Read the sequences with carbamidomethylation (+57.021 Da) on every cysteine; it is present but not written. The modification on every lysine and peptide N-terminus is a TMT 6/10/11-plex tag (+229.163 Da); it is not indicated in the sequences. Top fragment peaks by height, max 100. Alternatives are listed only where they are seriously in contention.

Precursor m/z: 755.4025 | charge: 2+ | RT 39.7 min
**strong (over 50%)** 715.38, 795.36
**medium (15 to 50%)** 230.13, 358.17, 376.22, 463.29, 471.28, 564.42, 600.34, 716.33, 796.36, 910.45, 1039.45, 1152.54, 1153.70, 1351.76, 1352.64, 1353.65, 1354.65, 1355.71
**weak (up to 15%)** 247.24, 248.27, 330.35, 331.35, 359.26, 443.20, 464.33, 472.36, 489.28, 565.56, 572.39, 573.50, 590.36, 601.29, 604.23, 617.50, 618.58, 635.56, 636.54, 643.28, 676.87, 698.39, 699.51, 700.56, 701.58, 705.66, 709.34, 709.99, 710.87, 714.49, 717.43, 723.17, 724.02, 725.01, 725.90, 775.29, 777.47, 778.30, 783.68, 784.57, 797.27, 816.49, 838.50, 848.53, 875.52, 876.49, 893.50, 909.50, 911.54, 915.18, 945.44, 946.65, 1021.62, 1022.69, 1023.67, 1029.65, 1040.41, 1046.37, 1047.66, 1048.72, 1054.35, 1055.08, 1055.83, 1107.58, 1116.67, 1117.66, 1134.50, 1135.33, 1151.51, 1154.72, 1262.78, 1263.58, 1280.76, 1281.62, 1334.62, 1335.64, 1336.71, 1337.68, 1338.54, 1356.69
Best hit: QLEDCATSK
Probability: 0.99
Also possible: none found
Error: -0.4 ppm | Explained intensity: 57% | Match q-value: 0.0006 | Organism: Pelagomonas calceolata | Measured neutral mass: 1508.790 Da | Order taken from the database: none
Peak labels: 376.22 (y1) | 463.29 (y2) | 564.42 (y3) | 635.56 (y4) | 795.36 (y5) | 910.45 (y6) | 1039.45 (y7) | 1152.54 (y8) | 358.17 (b1) | 471.28 (b2) | 600.34 (b3) | 715.38 (b4) | 875.52 (b5) | 777.47 (y5-18) | 893.50 (y6-17) | 698.39 (b4-17) | 330.35 (a1) | 443.20 (a2) | 572.39 (a3) | 464.33 (y2 isotope) | 472.36 (b2 isotope) | 565.56 (y3 isotope) | 601.29 (b3 isotope) | 636.54 (y4 isotope) | 716.33 (b4 isotope) | 796.36 (y5 isotope) | 876.49 (b5 isotope) | 911.54 (y6 isotope) | 1040.41 (y7 isotope) | 1153.70 (y8 isotope)

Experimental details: Derived from Pelagomonas calceolata. Experimental condition: strain: CCMP1756; material: cells; medium: Aquil synthetic seawater; mixed conditions: iron replete, deplete and resupply at high and low light, day and night, plus pooled reference; fraction: 4. Proteolysis was carried out with trypsin. The mass spectrometer used was LTQ Orbitrap Velos, with CID as the fragmentation method. Fragments were measured at unit resolution, so match them within 0.5 m/z.